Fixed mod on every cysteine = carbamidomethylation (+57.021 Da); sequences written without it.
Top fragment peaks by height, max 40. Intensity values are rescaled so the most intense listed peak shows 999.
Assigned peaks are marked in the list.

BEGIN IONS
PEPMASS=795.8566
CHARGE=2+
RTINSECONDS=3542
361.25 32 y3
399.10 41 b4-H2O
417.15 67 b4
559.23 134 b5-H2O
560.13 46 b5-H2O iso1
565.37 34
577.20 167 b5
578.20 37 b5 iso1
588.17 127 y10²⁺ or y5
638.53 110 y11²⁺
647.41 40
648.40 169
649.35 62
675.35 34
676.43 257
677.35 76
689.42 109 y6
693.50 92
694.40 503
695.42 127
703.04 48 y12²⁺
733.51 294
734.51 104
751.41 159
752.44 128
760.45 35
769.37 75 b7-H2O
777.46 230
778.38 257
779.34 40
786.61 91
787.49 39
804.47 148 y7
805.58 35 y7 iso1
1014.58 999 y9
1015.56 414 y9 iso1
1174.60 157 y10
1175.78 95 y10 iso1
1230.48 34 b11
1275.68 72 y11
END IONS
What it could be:
* DAETCPIDTNLADR (0.99)
Monoisotopic mass: 1589.6992 Da; Precursor mass error: -0.3 ppm; Share of listed intensity explained: 52%; Backbone bonds with an ion: 7 of 13; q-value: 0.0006; Protein match: Rv2525c-like glycoside hydrolase-like domain-containing protein (HNR31_000955, A0A7V9Z5A9); Position in protein: 196-209; Species: Thermaerobacillus caldiproteolyticus; Measured neutral mass: 1589.699 Da; Order not fixed by the main ion series: D1-A2, P6-I7, T9-L11, A12-R14

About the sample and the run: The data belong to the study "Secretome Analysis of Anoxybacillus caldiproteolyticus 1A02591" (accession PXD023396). Species: Thermaerobacillus caldiproteolyticus. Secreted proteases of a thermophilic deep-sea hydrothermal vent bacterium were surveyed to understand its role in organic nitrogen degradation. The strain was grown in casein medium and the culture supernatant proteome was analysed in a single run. Culture supernatant after 12 h at 55°C in casein medium; proteins precipitated with TCA/acetone, denatured in guanidine-HCl, reduced, alkylated, trypsin digested, ZipTip C18 desalted; LC-MS/MS on LTQ Orbitrap Elite. Sample details: strain: 1A02591; material: culture supernatant (secretome); medium: casein medium (0.3% casein, 0.2% yeast extract, artificial seawater, pH 7.5); time: 12 h growth at 55°C; extract: TCA/acetone precipitated proteins, trypsin digest; genome: JAEILW000000000. The protease here was trypsin. Run on LTQ Orbitrap Elite, fragmented with CID. Fragment tolerance: 0.5 m/z.